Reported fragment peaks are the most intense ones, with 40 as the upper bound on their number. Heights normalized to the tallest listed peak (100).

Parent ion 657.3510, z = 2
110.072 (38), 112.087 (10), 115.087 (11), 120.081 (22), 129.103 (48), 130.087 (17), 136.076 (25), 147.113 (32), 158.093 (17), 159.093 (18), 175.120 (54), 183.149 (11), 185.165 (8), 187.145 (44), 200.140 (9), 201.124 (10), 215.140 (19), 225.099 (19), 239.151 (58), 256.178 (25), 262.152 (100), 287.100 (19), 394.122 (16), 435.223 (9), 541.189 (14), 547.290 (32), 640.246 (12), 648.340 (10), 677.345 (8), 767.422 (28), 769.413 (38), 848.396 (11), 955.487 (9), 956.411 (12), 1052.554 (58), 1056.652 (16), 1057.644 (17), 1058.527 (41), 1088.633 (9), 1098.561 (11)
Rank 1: VRPIWDAVDSR (99%)
Intensity explained: 47%; Bond coverage: 5 of 10; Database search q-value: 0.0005; Precursor neutral mass: 1312.687 Da; Order not shown by the fragments: V1-R2, P3-I4, W5-D6, A7-D9
Fragment annotation:
112.087: imm(R-NH3)
158.093: y1-NH3
159.093: imm(W)
175.120: y1
239.151: b2-NH3
256.178: b2
262.152: y2
547.290: y5
767.422: b6
848.396: y7
1052.554: b9
1058.527: y9

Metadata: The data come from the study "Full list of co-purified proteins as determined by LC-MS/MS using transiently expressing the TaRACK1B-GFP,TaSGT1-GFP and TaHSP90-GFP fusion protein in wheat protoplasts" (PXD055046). Source species: Triticum aestivum. Sample conditions: material: protoplasts; genotype: transient expression of TaSGT1-GFP; treatment: bait TaSGT1-GFP; time: 16 h after transfection; extract: immunoprecipitation eluate. Peptides were generated by digestion with trypsin. Method used for fragmentation: HCD.